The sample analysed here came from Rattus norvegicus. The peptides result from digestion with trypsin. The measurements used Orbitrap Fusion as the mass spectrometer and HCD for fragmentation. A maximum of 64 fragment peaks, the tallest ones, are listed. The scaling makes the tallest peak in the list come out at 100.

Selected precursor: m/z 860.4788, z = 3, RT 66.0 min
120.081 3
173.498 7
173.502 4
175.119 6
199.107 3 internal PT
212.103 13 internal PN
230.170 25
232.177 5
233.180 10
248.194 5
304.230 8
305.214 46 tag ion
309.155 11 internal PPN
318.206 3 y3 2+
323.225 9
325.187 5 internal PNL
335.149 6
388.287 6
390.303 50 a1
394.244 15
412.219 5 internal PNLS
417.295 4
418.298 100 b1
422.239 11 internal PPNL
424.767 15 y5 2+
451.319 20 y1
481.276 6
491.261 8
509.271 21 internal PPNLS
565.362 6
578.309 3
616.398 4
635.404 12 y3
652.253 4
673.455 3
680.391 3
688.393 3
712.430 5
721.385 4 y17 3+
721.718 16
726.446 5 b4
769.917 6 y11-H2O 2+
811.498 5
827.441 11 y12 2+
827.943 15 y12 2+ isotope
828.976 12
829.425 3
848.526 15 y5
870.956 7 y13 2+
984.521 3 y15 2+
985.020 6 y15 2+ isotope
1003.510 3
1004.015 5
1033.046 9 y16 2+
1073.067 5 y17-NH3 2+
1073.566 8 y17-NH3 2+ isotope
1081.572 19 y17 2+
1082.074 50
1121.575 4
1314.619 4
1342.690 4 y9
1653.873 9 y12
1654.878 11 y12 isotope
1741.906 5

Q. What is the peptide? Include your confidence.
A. [+304.2071]-LPPNLSPTIEYSDGRPSK[+304.2071]
Confidence: 0.99